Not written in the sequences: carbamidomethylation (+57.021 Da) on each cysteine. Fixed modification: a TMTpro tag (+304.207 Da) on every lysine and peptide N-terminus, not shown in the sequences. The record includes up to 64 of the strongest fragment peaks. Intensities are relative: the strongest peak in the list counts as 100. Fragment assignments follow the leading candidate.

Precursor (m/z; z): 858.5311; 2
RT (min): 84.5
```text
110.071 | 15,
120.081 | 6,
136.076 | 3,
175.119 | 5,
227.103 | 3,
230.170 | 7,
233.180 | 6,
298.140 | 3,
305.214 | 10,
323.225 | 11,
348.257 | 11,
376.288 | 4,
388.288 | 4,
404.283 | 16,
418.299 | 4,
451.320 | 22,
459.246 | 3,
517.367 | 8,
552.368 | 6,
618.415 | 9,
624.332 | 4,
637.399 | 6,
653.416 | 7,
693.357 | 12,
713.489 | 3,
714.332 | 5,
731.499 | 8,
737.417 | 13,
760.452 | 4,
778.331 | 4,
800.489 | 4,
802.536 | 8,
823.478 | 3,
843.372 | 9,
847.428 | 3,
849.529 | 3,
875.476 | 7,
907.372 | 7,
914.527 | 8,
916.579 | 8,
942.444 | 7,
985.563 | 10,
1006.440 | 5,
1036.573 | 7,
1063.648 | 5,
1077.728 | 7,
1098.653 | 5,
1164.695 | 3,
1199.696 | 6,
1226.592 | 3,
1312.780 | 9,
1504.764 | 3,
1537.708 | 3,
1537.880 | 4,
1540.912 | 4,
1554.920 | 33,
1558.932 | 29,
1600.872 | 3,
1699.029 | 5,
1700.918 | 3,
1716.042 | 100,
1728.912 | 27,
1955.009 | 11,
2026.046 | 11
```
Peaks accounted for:
y1	451.320
y2	552.368
y3	653.416
y4	800.489
y5	914.527
y6	985.563
y7	1098.653
y8	1199.696
y9	1312.780
b1	404.283
b2	517.367
b3	618.415
b4	731.499
b5	802.536
b6	916.579
b7	1063.648
b8	1164.695
b4-H2O	713.489
a1	376.288
precursor-H2O²⁺	849.529
imm. F	120.081
intact tag	305.214
Best candidate: VLTLANFTTK
Est. probability: 99%
Mass error: -0.1 ppm | Bonds covered: 9 of 9 | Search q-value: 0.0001 | Taxon: Rattus norvegicus | Precursor neutral mass: 1715.048 Da | Order taken from the database: none

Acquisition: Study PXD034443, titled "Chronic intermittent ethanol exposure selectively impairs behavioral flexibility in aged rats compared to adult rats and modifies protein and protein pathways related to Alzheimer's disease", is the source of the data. Origin (species): Rattus norvegicus. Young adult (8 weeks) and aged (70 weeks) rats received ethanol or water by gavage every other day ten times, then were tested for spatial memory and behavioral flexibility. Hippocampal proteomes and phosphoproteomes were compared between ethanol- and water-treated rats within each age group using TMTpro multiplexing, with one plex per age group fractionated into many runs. Enzyme used for proteolysis: trypsin. Acquisition instrument: Q Exactive HF.